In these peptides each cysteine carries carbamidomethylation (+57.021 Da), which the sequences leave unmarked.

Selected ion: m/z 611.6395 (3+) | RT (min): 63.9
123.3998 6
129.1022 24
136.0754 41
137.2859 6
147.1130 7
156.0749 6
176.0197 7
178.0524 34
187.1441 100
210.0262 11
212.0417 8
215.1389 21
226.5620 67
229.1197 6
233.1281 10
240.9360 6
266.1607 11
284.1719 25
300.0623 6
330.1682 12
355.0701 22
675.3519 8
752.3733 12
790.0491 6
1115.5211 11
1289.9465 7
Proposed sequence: TLDPYKNYYMFIHK - fairly high, 90%
PTMs: none | Formula: C88H125N19O22S | Calculated mass: 1831.8967 Da | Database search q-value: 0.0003 | Protein's organism: Fervidobacterium changbaicum | Observed mass: 1831.897 Da | Order not shown by the fragments: T1-L2, P4-K6, N7-Y9, M10-I12
Annotated peaks:
- y1-H2O, 129.1022
- immonium Y, 136.0754
- y1, 147.1130
- a2, 187.1441
- b2, 215.1389
- int. LD, 229.1197
- y2-H2O, 266.1607
- y2, 284.1719
- b3, 330.1682
- y5, 675.3519
- y11^2, 752.3733
- y8, 1115.5211

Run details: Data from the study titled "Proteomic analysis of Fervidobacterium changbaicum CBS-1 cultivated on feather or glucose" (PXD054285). The sample was obtained from Fervidobacterium changbaicum. Sample details: strain: CBS-1; genome: CP026721. The peptides result from digestion with trypsin. The instrument in this experiment was Orbitrap Exploris 480.